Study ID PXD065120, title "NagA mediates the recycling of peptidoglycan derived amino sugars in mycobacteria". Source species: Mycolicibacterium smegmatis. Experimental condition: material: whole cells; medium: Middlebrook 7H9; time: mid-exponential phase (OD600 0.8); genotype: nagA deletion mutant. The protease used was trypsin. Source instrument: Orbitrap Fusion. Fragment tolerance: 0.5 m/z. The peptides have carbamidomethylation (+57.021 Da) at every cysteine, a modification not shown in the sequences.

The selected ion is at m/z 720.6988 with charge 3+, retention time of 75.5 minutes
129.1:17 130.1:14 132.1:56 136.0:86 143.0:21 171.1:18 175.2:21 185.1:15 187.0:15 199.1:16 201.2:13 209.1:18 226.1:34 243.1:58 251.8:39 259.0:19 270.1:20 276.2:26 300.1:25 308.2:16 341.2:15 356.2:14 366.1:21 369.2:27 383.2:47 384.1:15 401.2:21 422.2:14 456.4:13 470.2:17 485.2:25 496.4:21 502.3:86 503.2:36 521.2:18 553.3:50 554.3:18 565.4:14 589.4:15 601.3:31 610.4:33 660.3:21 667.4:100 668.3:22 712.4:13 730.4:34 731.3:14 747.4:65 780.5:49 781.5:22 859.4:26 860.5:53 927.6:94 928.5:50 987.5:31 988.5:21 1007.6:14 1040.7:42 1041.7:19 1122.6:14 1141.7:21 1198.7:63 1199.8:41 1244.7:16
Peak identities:
y1 +R 175.2
y2 +T 276.2
y4 +PE 502.3
y4 2+ 251.8
y5 +V 601.3
y6 +E 730.4
y7 +E 859.4
y9 +GA 987.5
y12 +GAE 1244.7
b2 +GI 171.1
b16 2+ 780.5
y4-NH3 485.2
y6-H2O 712.4
immonium Y 136.0
y4 M+1 503.2
y6 M+1 731.3
y9 M+1 988.5
Peptide: GIYPTAVTIGAEGAEEVPETR
Confidence: 90%
Alternative assignments: none
Modified residues: none
Precursor mass error: -0.0 ppm
Explained intensity: 30%
Cleavages seen: 9 of 20
Source protein: Proteasome subunit beta (prcB, A0QZ47)
Order not shown by the fragments: G1-I2, Y3-I9, G10-E12, G13-A14, P18-E19